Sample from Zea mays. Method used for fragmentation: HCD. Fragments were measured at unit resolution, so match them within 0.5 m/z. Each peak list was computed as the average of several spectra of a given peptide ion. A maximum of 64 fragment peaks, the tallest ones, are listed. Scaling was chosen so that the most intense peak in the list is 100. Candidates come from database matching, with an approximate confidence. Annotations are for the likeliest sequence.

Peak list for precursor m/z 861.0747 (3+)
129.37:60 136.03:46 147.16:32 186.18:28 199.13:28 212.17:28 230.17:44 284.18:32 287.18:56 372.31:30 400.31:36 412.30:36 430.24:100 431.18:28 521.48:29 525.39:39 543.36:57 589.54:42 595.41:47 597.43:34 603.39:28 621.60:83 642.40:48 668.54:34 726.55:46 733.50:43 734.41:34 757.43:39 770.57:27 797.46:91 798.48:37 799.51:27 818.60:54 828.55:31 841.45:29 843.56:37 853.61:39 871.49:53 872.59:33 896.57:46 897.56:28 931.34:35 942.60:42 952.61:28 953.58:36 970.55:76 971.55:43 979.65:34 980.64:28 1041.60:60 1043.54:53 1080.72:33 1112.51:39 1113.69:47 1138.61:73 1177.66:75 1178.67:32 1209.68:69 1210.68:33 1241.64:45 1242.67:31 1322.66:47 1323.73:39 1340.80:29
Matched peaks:
m/z 147.16: y1 +K
m/z 595.41: y5
m/z 726.55: y6 +M
m/z 797.46: y7 +A
m/z 896.57: y8 +V
m/z 1043.54: y9 +M[Oxidation]
m/z 1241.64: y11 +PT
m/z 430.24: b3 +EYH
m/z 543.36: b4 +L
m/z 642.40: b5 +V
m/z 757.43: b6 +D
m/z 871.49: b8 +GG
m/z 1041.60: b10 +VA
m/z 521.48: b10²⁺
m/z 1340.80: b13 +ANN
m/z 843.56: b16²⁺ +PTM[Oxidation]
m/z 952.61: b9-H2O
m/z 970.55: b9 or y19²⁺
m/z 136.03: imm(Y)
m/z 431.18: b3 iso1
m/z 798.48: y7 iso1
m/z 872.59: b8 iso1
m/z 897.56: y8 iso1
m/z 1242.67: y11 iso1
What it could be:
1. EYHLVDGGVAANNPTM[Oxidation]VAMSM[Oxidation]LTK (0.90)
2. EYHLVDGGVAANNPTM[Oxidation]VAM[Oxidation]SMLTK (0.05)
Localization is not certain.
PTMs: oxidation on M16 and oxidation on M21 | Formula: C109H177N29O37S3 | Monoisotopic mass: 2580.2022 Da | Explained intensity: 41% | Cleavages seen: 13 of 23 | Order taken from the database: E1-H3, V9-A10, A11-N13, P14-T15, S20-T23